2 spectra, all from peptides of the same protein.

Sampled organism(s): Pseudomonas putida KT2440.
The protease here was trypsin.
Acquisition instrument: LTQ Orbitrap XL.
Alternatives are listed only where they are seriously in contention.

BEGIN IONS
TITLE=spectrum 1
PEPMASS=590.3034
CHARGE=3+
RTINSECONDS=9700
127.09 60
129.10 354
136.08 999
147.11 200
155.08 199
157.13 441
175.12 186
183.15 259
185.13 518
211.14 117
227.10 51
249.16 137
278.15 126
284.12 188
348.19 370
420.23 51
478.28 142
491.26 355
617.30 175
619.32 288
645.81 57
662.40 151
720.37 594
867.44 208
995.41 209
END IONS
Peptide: IAYLGPEGTFTQAAAMK
P(correct): 99%
Interpreted peaks: 136.08 (imm(Y)), 720.37 (y7), 185.13 (b2), 157.13 (a2), 348.19 (b3), 491.26 (y5), 129.10 (y1-H2O), 619.32 (y6), 867.44 (y8), 147.11 (y1), 155.08 (internal GP), 284.12 (internal GPE), 617.30 (y12-H2O++), 278.15 (y2), 127.09 (internal GP-CO), 645.81 (y13-H2O++), 227.10 (internal PE), 420.23 (y4)

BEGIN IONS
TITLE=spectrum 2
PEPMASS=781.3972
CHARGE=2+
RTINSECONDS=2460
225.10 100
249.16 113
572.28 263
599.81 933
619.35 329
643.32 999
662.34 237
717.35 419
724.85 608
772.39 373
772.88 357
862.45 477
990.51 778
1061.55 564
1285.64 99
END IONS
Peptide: IYSHAQSLAQC(+57.02)RK
P(correct): 99%
Interpreted peaks: 643.32 (y11++), 599.81 (y10++), 990.51 (y8), 724.85 (y12++), 1061.55 (y9), 862.45 (y7), 772.39 (prec-H2O++), 772.88 (prec-NH3++), 572.28 (b5), 662.34 (y5), 249.16 (a2), 225.10 (internal SH), 1285.64 (y11)

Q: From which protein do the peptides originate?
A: Bifunctional chorismate mutase/prephenate dehydratase (pheA, Q88M06).

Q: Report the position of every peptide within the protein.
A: IAYLGPEGTFTQAAAMK (99-115), IYSHAQSLAQCRK (196-208).

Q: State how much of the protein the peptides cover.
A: 30/367 residues (8%).